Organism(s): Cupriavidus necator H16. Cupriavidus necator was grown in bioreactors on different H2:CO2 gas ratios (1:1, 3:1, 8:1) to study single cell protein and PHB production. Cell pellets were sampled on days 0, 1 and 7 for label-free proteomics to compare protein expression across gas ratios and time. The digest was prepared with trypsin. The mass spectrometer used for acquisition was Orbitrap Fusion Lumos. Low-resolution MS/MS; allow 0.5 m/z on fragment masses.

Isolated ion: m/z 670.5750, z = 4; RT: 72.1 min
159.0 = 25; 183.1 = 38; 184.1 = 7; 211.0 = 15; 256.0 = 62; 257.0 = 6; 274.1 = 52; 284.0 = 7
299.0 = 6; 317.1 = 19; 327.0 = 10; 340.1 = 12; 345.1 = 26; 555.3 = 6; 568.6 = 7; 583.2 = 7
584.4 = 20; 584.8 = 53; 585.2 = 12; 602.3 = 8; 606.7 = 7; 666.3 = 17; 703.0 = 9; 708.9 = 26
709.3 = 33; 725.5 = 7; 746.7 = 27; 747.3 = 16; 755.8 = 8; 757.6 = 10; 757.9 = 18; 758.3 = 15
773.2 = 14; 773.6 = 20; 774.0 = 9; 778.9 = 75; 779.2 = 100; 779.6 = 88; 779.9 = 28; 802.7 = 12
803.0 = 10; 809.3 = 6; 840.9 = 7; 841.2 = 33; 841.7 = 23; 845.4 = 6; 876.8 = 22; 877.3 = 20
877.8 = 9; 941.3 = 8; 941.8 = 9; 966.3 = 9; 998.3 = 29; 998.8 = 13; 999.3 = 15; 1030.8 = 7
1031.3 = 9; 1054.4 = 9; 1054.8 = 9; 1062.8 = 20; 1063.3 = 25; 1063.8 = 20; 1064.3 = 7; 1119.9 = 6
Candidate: GTDAPIENEAGNGLKNDRYTVAM(+15.99)AR (90%)
Formula: C110H179N35O41S
Error: -0.4 ppm
Intensity explained: 45%
Protein: Peptidyl-prolyl cis-trans isomerase (ppiB, Q0KCB2)
Protein positions: 65-89
Marked peaks:
m/z 159.0: b2
m/z 256.0: b3-H2O
m/z 274.1: b3
m/z 317.1: a4
m/z 327.0: b4-H2O
m/z 345.1: b4
m/z 555.3: b6
m/z 584.8: y16 3+ or b12 2+
m/z 606.7: y10 2+
m/z 709.3: y19 3+
m/z 746.7: y20 3+ or y13-H2O 2+
m/z 755.8: y13 2+
m/z 779.2: y21 3+
m/z 803.0: y22 3+
m/z 809.3: y7-H2O
m/z 841.7: y15 2+
m/z 876.8: y16 2+
m/z 941.8: y17 2+
m/z 998.3: b10
m/z 998.8: y18 2+
m/z 1063.3: y19 2+
m/z 1119.9: y20 2+